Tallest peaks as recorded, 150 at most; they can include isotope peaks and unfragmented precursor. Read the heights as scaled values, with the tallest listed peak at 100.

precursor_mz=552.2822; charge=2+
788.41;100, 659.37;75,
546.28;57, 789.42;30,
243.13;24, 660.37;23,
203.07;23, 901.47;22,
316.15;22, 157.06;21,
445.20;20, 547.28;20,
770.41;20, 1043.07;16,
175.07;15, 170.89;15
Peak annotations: [(546.28, "y5"), (659.37, "y6"), (788.41, "y7"), (203.07, "b2"), (316.15, "b3"), (445.20, "b4"), (770.41, "y7-H2O"), (175.07, "a2"), (243.13, "internal IE"), (660.37, "y6 isotope"), (789.42, "y7 isotope")]
Interpretation: SDIEIAQEAK (90%)
Precursor mass error: -0.7 ppm
Bonds covered: 4 of 9
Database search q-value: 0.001
Source protein: Formate--tetrahydrofolate ligase (fhs, A0A4P9C900)
Location: 5-14
Taxon: Eubacterium maltosivorans

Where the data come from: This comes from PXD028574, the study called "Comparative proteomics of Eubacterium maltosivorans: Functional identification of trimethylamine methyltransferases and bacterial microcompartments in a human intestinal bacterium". Species of origin: Eubacterium maltosivorans. Recorded for this sample: material: cells; medium: basal medium with 2.5 g/L peptone and 2.5 g/L yeast extract; treatment: carnitine; dose: 20 mM; time: late exponential phase. enzyme=trypsin. Mass spectrometer: Orbitrap Exploris 480. Fragmentation method: HCD.